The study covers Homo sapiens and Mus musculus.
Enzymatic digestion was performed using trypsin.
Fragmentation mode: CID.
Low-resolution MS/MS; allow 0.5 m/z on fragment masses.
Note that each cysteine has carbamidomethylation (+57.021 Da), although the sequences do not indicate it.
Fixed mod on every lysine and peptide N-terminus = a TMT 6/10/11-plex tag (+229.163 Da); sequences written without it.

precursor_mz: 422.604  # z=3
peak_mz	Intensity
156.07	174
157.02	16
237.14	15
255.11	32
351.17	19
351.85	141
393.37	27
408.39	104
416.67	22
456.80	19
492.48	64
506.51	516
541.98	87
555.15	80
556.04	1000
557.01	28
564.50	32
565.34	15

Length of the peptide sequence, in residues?
Residue count: 7.

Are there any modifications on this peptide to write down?
Nope.

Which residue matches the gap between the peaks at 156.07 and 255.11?
They sit 99.04 apart, and that matches valine (V) (residue mass 99.07).

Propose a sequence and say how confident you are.
KDVIPVH
P(correct): 98%
Runners-up: none found

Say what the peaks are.
156.07 (y1) | 255.11 (y2) | 351.85 (b2++) | 416.67 (prec-H2O+++) | 506.51 (b5++) | 556.04 (b6++) | 564.50 (y5) | 565.34 (y5 iso1)

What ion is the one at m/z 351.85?
For m/z 351.85, the assignment is b2++: the first 2 residues (KD), charge 2+.

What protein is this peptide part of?
Tripeptidyl-peptidase 2 (Tpp2, Q64514, Mus musculus), residues 997 to 1003.

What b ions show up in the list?
b2, b5 and b6.

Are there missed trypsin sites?
1 left uncut: after K1.